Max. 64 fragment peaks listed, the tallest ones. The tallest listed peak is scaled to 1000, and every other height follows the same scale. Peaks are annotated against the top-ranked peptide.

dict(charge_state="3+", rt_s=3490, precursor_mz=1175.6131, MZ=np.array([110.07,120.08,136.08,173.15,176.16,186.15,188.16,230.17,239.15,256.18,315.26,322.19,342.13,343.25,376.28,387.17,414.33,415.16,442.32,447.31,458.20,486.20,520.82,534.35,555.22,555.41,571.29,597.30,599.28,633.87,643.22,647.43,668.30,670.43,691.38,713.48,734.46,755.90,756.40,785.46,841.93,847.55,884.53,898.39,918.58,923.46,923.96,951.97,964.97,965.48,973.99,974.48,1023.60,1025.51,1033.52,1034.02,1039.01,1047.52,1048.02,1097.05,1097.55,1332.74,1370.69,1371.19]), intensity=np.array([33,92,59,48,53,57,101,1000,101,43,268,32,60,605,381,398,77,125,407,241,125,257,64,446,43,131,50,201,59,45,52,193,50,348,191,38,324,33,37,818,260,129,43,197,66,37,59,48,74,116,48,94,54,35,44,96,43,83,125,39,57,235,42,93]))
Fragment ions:
  376.28 y1 +K[+229.1629]
  447.31 y2 +A
  534.35 y3 +S
  647.43 y4 +L
  734.46 y5 +S
  847.55 y6 +L
  918.58 y7 +A
  1332.74 y11
  1370.69 y23++
  343.25 b1 +[+229.1629]-L
  442.32 b2 +V
  555.41 b3 +I
  670.43 b4 +D
  785.46 b5 +D
  884.53 b6 +V
  520.82 b7++ +R
  633.87 b9++ +PE
  691.38 b10++ +D
  755.90 b11++ +E
  841.93 b13++ +GD
  923.46 b14++ +Y
  973.99 b15++ +T
  1047.52 b16++ +F
  1097.05 b17++ +V
  1023.60 b7-NH3
  964.97 b15-H2O++
  1039.01 b16-NH3++
  315.26 a1
  414.33 a2
  256.18 int(VR)
  342.13 int(PED)
  415.16 int(PD[-18.0106]GY)
  486.20 int(PD[-18.0106]GYA)
  599.28 int(PD[-18.0106]GYAL)
  643.22 int(PEDEGD)
  120.08 F immonium
  136.08 Y immonium
  230.17 tag ion
  756.40 b11++ iso1
  923.96 b14++ iso1
  965.48 b15-H2O++ iso1
  974.48 b15++ iso1
  1048.02 b16++ iso1
  1097.55 b17++ iso1
  1371.19 y23++ iso1
Assignment: [+229.1629]-LVIDDVRPEDEGDYTFVPD[-18.0106]GYALSLSAK[+229.1629] - 85%
Modifications: a TMT 6/10/11-plex tag on the N-terminus, dehydration on D19 and a TMT 6/10/11-plex tag on K28
Matched intensity: 82%
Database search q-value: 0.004
Species: Mus musculus
Measured neutral mass: 3523.817 Da
Order not shown by the fragments: P8-E9, G12-D13, P18-Y21

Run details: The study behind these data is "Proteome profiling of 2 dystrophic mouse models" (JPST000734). Origin (species): Mus musculus. Sample details: strain: C57BL/6 background; material: tibialis anterior muscle; health: mixed: healthy and Duchenne muscular dystrophy models; multiplexed genotypes: wild type, mdx, mdx52 (3 mice each); fraction: IEF fraction 13. enzyme=trypsin. Instrument = Q Exactive; fragmentation = HCD.